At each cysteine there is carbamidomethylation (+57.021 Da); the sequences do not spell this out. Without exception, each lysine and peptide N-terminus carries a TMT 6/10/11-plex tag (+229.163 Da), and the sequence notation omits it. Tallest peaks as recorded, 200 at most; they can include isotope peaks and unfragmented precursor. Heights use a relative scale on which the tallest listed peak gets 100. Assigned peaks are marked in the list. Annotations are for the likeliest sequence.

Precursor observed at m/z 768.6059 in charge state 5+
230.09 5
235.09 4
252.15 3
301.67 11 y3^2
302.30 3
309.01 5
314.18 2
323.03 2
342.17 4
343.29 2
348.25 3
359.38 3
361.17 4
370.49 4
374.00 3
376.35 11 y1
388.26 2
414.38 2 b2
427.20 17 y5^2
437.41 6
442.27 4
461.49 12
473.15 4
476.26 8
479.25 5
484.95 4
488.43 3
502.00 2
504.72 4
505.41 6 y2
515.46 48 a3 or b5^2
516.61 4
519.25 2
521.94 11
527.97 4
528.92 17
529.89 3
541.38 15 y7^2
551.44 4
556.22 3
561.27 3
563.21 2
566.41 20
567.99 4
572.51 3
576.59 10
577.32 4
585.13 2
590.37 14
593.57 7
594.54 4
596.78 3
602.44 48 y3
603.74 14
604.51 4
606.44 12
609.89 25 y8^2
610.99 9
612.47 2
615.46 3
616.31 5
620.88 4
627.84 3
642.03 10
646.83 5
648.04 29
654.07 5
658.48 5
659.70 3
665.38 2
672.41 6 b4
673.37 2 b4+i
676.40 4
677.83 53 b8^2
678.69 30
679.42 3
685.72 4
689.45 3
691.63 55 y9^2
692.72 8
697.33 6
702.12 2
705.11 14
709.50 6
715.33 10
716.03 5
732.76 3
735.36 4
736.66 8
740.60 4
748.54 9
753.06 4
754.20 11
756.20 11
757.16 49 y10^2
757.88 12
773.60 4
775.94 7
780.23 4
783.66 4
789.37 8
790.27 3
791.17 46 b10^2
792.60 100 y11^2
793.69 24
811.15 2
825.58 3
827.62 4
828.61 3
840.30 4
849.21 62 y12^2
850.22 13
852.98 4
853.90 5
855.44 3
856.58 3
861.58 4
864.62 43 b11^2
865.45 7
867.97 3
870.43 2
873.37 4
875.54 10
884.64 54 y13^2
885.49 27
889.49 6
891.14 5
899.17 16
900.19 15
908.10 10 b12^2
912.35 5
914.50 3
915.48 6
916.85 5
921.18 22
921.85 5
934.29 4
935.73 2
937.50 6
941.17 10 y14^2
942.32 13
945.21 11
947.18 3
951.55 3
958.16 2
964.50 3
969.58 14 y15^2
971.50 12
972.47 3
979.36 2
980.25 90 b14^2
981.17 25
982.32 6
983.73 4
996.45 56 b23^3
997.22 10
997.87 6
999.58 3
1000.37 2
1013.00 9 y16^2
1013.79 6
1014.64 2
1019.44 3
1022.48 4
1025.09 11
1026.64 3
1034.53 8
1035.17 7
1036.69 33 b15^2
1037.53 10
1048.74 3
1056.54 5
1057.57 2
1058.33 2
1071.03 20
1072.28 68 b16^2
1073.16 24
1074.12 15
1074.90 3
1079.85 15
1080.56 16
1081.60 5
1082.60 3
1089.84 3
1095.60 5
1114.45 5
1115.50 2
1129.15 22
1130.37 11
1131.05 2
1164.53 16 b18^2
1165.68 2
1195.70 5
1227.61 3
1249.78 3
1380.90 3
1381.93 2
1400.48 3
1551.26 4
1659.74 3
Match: ALEEKPNNPEFSSGLAIAMYHLDNHPEK
Estimated probability: 99%
Modifications: only the fixed ones
Formula: C163[13C]12H271N40[15N]3O51S
Matched intensity: 46%
Backbone bonds with an ion: 19 of 27
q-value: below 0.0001
Protein match: Interferon-induced protein with tetratricopeptide repeats 3 (IFIT3, O14879)
Stretches of unproven order: A1-L2, K5-N8, P9-E10, L22-D23, N24-H25

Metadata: The sample is from Homo sapiens. Cleavage enzyme: trypsin. Measured on Orbitrap Fusion (CID). Expect fragment mass errors of up to 0.5 m/z.